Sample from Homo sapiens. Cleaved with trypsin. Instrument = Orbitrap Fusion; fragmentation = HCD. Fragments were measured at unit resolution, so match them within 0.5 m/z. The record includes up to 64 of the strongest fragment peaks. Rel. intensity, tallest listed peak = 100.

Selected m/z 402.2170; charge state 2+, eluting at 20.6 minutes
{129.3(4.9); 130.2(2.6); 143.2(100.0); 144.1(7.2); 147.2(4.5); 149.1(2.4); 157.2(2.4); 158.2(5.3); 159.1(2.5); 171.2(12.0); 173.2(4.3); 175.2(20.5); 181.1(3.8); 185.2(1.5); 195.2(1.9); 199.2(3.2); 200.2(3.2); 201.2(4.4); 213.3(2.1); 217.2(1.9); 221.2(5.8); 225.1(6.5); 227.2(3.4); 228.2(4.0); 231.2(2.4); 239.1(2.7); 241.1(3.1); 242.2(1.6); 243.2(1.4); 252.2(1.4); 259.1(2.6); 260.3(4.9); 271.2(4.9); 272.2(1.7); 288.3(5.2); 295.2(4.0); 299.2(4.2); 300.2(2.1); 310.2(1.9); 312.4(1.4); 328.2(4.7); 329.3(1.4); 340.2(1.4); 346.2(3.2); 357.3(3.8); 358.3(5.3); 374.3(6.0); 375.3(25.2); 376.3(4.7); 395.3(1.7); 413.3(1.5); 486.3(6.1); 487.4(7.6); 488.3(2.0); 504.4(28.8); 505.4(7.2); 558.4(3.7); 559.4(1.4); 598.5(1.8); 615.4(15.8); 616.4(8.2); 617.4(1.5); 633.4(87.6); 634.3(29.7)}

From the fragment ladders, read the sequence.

The precursor appears at m/z 402.2170 with charge 2+; its neutral mass is 802.419 Da.

The y series is read from the C-terminus and starts from water plus a proton (19.018):
y1 175.2: +156.2 = R
y2 288.3: +113.1 = L/I
y3 375.3: +87.0 = S
y4 504.4: +129.1 = E
y5 633.4: +129.0 = E
Gap from the last y ion to MH+: 170.0 = possibly A + V, or G + L/I

Combined: <gap 170.0>EESLR. These steps give only the mass of each gap. I and L are not distinguished.

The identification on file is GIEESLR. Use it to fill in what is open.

170.0 = GI (calculated 170.106)
Its calculated mass is 802.418 Da, and the precursor gives 802.419.

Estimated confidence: 0.90
Explained peaks: a_2 at 143.2; y_1-H2O at 157.2; y_1-NH3 at 158.2; b_2 at 171.2; y_1 at 175.2; y_2-NH3 at 271.2; y_2 at 288.3; y_3-H2O at 357.3; y_3-NH3 at 358.3; y_3 at 375.3; y_3 isotope at 376.3; y_4-H2O at 486.3; y_4 at 504.4; y_4 isotope at 505.4; y_5-H2O at 615.4; y_5 at 633.4; y_5 isotope at 634.3